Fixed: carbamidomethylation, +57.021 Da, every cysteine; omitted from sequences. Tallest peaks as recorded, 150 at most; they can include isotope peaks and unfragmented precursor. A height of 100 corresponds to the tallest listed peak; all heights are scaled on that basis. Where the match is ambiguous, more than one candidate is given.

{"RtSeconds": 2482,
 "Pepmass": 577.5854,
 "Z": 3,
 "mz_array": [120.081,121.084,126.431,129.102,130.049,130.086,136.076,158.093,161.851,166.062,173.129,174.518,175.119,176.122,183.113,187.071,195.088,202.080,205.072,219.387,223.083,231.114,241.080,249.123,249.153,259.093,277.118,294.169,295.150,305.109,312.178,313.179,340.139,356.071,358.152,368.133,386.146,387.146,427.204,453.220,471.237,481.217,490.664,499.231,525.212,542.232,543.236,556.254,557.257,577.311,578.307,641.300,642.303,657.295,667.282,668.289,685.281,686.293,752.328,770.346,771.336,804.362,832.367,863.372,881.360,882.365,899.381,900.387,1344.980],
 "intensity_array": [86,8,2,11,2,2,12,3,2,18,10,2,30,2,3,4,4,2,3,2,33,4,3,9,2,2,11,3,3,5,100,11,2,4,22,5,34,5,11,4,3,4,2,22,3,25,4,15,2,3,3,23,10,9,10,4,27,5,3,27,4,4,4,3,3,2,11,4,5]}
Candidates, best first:
- [Formyl]-HGYIGEFEEVDDHR, 90%
PTMs: formylation on the N-terminus
Chemical formula: C75H103N21O27
Theoretical neutral mass: 1729.7332 Da
Organism: Sordaria macrospora
Residues the ladder does not order: E6-F7
Interpreted peaks: 312.178 [y2], 120.081 [F immonium], 386.146 [b3], 223.083 [b2], 175.119 [y1], 770.346 [y6], 542.232 [y4], 641.300 [y5], 358.152 [a3], 499.231 [b4], 166.062 [b1], 556.254 [b5], 136.076 [Y immonium], 313.179 [y2 isotope], 427.204 [y3], 277.118 [internal EF], 899.381 [y7], 642.303 [y5 isotope], 667.282 [b6-18], 249.123 [internal EF-28], 121.084 [F immonium isotope], 387.146 [b3 isotope], 368.133 [b3-18], 195.088 [a2], 187.071 [internal GE], 481.217 [b4-18], 668.289 [b6-18 isotope], 543.236 [y4 isotope], 900.387 [y7 isotope], 832.367 [b7], 752.328 [y6-18], 525.212 [y4-17], 295.150 [y2-17], 294.169 [y2-18], 471.237 [a4], 158.093 [y1-17], 241.080 [internal EE-18], 205.072 [b2-18], 259.093 [internal EE], 557.257 [b5 isotope], 176.122 [y1 isotope]

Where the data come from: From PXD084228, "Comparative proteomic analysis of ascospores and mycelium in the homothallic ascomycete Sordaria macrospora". Taxonomy: Sordaria macrospora. Experimental condition: genotype: wild type; medium: SWG medium. Protein digestion was performed with trypsin. The spectra come from Q Exactive HF, and fragmentation was by HCD.